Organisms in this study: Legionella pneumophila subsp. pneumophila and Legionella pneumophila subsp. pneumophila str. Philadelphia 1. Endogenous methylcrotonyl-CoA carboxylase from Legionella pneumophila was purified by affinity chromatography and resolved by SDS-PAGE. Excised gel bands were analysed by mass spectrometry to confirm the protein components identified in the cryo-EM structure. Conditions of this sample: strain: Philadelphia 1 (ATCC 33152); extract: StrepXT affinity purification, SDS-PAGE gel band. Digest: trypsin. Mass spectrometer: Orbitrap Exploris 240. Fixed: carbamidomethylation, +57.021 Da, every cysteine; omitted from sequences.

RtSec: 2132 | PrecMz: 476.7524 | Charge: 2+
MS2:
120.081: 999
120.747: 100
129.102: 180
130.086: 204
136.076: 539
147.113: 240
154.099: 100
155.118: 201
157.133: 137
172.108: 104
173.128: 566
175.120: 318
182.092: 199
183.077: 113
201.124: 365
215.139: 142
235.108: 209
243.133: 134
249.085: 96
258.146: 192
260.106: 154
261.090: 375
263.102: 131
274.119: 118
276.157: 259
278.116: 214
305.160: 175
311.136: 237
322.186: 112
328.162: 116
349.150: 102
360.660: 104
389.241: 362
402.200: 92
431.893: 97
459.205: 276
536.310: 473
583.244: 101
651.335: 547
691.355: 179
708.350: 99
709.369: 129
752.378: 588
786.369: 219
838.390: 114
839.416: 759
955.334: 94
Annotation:
| m/z | ion |
|---|---|
| 147.113 | y1 +K |
| 276.157 | y2 +E |
| 389.241 | y3 +L |
| 536.310 | y4 +F |
| 651.335 | y5 +D |
| 752.378 | y6 +T |
| 839.416 | y7 +S |
| 201.124 | b2 +LS |
| 129.102 | y1-H2O |
| 130.086 | y1-NH3 |
| 258.146 | y2-H2O |
| 173.128 | a2 |
| 215.139 | LE-CO internal |
| 235.108 | DF-CO internal |
| 243.133 | LE internal |
| 263.102 | DF internal |
| 120.081 | imm F |
Peptide call: LSTDFLEK
Certainty: secure, 99%
PTMs: none | Calculated mass: 951.4913 Da | Error: -1.1 ppm | Intensity explained: 56% | Bond coverage: 7 of 7 | Observed mass: 951.490 Da | Order taken from the database: none